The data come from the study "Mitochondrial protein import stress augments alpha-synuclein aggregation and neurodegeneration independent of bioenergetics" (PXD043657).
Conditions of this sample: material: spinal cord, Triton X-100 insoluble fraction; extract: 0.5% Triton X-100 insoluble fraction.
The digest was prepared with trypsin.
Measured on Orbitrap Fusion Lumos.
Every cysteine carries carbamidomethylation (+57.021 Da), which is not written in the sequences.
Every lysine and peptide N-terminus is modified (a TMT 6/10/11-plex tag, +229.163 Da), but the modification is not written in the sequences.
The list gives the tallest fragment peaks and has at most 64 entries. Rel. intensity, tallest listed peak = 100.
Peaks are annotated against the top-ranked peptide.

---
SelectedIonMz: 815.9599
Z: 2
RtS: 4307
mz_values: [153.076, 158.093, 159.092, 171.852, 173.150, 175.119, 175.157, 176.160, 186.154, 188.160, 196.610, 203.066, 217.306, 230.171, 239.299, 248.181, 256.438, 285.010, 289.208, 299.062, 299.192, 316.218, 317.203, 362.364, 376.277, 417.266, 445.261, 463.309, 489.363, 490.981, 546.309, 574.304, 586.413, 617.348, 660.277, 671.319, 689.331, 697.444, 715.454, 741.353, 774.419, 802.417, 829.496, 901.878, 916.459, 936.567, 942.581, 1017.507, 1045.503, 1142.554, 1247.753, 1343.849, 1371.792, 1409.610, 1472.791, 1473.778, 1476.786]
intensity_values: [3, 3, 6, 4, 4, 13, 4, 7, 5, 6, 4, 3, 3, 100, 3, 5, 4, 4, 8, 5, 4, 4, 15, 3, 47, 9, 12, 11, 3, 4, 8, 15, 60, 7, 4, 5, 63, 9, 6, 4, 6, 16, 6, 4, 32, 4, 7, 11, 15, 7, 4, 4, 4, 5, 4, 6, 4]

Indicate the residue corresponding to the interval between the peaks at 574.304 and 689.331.
Measured gap 115.027 versus residue mass 115.027: a match to aspartate (D).

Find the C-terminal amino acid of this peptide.
K (lysine).

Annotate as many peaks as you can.
376.277: y1+ | 489.363: y2+ | 586.413: y3+ | 715.454: y4+ | 829.496: y5+ | 942.581: y6+ | 317.203: b1+ | 445.261: b2+ | 574.304: b3+ | 689.331: b4+ | 802.417: b5+ | 916.459: b6+ | 1045.503: b7+ | 1142.554: b8+ | 697.444: y4-H2O+ | 671.319: b4-H2O+ | 289.208: a1+ | 417.266: a2+ | 546.309: a3+ | 774.419: a5+ | 1017.507: a7+ | 230.171: cleaved tag

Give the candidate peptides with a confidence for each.
SQEDLNEPIK
Confidence in the match: 99%

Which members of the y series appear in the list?
y1, y2, y3, y4, y5 and y6.

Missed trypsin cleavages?
None.